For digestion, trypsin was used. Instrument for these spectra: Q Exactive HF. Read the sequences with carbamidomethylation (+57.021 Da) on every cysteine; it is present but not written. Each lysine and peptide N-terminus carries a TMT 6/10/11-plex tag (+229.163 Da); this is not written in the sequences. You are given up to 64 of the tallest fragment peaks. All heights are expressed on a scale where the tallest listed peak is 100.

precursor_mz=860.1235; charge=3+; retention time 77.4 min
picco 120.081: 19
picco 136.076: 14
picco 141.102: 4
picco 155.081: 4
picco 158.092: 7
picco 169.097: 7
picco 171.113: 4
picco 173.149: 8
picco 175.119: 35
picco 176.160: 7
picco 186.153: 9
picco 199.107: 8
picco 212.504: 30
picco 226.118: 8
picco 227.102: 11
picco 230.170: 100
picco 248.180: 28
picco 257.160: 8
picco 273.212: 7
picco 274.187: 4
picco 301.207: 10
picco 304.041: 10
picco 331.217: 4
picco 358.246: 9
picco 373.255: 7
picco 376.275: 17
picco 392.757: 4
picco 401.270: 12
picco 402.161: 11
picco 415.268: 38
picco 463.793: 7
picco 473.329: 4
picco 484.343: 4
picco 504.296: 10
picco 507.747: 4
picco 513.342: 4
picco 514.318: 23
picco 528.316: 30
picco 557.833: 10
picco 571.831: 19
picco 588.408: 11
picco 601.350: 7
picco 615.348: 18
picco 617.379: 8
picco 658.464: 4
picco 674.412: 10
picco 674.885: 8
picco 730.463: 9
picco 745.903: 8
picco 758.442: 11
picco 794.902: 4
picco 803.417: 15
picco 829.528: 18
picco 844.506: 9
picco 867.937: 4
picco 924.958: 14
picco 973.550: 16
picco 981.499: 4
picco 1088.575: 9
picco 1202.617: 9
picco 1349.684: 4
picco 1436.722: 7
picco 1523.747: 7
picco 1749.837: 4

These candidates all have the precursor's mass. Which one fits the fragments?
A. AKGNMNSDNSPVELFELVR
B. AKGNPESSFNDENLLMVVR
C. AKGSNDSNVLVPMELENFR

Selected: B, AKGNPESSFNDENLLMVVR.

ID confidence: probable, 90%
Fragment matches: 120.08 immonium F | 158.09 y1-NH3 | 175.12 y1 | 199.11 internal PE-CO | 227.10 internal PE | 230.17 tag ion | 257.16 y2-NH3 | 273.21 a1 | 274.19 y2 | 301.21 b1 | 358.25 b3^2+ | 373.26 y3 | 415.27 b4^2+ | 463.79 b5^2+ | 504.30 y4 | 528.32 b6^2+ | 571.83 b7^2+ | 615.35 b8^2+ | 617.38 y5 | 658.46 b2 | 730.46 y6 | 745.90 b10^2+ | 794.90 b11-NH3^2+ | 803.42 b11^2+ | 829.53 b4 | 844.51 y7 | 867.94 b12^2+ | 924.96 b13^2+ | 973.55 y8 | 981.50 b14^2+ | 1088.58 y9 | 1202.62 y10 | 1349.68 y11 | 1436.72 y12 | 1523.75 y13 | 1749.84 y15